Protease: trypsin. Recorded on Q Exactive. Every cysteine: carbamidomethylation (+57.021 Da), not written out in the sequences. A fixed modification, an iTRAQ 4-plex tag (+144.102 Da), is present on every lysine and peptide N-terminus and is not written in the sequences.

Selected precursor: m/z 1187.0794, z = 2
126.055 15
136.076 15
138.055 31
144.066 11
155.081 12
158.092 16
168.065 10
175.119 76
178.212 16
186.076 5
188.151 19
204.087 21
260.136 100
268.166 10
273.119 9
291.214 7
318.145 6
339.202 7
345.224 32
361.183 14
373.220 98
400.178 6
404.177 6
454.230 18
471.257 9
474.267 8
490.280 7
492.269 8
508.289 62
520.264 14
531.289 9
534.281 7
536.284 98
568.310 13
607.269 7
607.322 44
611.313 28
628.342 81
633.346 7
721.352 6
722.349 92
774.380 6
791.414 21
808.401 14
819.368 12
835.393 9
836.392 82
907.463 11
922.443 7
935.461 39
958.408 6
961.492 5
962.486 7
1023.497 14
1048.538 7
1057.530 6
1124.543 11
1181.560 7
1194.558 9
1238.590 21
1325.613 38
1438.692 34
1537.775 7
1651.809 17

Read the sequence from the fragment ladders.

The precursor, m/z 1187.0794 with charge state 2+, has neutral mass 2372.144 Da.

y series, read from the C-terminus, beginning at water plus a proton (19.018):
y1 175.119: +156.101 = R
y? 361.183: +186.064 = a gap that could be W, or A + D, or E + G
y? 474.267: +113.084 = L/I
y? 531.289: +57.022 = G
y? 628.342: +97.053 = P
y? 791.414: +163.072 = Y
y? 922.443: +131.029 = M
y? 1023.497: +101.054 = T
y? 1124.543: +101.046 = T
y? 1181.560: +57.017 = G
y? 1238.590: +57.030 = G
y? 1325.613: +87.023 = S
y? 1438.692: +113.079 = L/I
y? 1537.775: +99.083 = V
y? 1651.809: +114.034 = N
From the last y ion up to MH+: 721.34 = an unread stretch

b series, N-terminal end first, starting from the mass of a proton (1.007):
b1 260.136: +259.129 = D with the terminal +144.10
b2 373.220: +113.084 = L/I
b3 536.284: +163.064 = Y
b4 607.322: +71.038 = A
b5 722.349: +115.027 = a mass that would fit D
b6 836.392: +114.043 = N
b7 935.461: +99.069 = V
b8 1048.538: +113.077 = L/I

Combined: DLYA(115.027 Da)NVLSGGTTMYPGL(186.064 Da)R. These steps give only the mass of each gap. Leu and Ile weigh the same, so both are written L.

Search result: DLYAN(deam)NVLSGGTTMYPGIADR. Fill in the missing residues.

115.027 Da is N(deam), whose residues add up to 115.027.
186.064 Da is AD, whose residues add up to 186.064.
Total: 2372.144 Da calculated, 2372.144 Da from the precursor.

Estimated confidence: 98%
What each peak is:
immonium Y: 136.076
internal-PG: 155.081
y1-NH3+: 158.092
y1+: 175.119
b1+: 260.136
internal-PGI: 268.166
y2-NH3+: 273.119
internal-YPG: 318.145
internal-PGIA: 339.202
a2+: 345.224
y3+: 361.183
b2+: 373.220
internal-PGIAD: 454.230
y4+: 474.267
a3+: 508.289
y5+: 531.289
b3+: 536.284
b4+: 607.322
y6-NH3+: 611.313
y6+: 628.342
b5+: 722.349
y7-NH3+: 774.380
y7+: 791.414
a6+: 808.401
b6-NH3+: 819.368
b6+: 836.392
a7+: 907.463
y8+: 922.443
b7+: 935.461
y9+: 1023.497
b8+: 1048.538
y10+: 1124.543
y11+: 1181.560
y12+: 1238.590
y13+: 1325.613
y14+: 1438.692
y15+: 1537.775
y16+: 1651.809